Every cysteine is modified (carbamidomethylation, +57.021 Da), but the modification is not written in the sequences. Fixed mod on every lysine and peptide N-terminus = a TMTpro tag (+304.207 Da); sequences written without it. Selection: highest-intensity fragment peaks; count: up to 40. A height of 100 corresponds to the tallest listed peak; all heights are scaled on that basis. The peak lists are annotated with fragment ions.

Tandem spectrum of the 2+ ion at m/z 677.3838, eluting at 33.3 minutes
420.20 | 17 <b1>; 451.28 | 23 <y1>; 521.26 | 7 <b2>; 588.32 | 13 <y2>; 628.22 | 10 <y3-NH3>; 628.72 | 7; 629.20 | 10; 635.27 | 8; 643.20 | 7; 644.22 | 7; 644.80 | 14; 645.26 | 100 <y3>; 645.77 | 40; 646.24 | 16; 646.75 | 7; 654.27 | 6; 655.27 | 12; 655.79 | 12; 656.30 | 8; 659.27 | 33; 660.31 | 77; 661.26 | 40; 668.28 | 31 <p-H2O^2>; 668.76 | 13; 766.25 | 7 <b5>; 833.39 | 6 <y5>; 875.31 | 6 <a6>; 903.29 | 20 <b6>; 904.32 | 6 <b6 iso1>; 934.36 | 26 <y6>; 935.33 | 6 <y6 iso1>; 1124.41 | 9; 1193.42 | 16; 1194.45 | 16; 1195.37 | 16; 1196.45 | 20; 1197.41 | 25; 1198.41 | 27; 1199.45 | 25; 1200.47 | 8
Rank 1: DTSTGHK (0.98)
Mods: only the fixed ones | Elemental formula: C45[13C]14H98N12[15N]4O19 | Calculated mass: 1352.7545 Da | Mass error: -1.1 ppm | Share of listed intensity explained: 37% | Source protein: DNA-dependent protein kinase catalytic subunit (PRKDC, P78527) | Organism: Homo sapiens | Precursor neutral mass: 1352.753 Da | Stretches of unproven order: S3-T4

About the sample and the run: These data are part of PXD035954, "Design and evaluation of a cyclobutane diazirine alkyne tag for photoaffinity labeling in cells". Derived from Homo sapiens. This study develops PALBOX, a cyclobutane diazirine alkyne photoaffinity tag with reduced pH-dependent labeling, and tests it on small molecule probes in human cells. Mass spectrometry was used to identify labeled proteins and to map probe binding sites, for example on cereblon. The proteins were cleaved with trypsin. Spectra from Orbitrap Fusion Lumos, fragmentation method CID. Expect fragment mass errors of up to 0.5 m/z.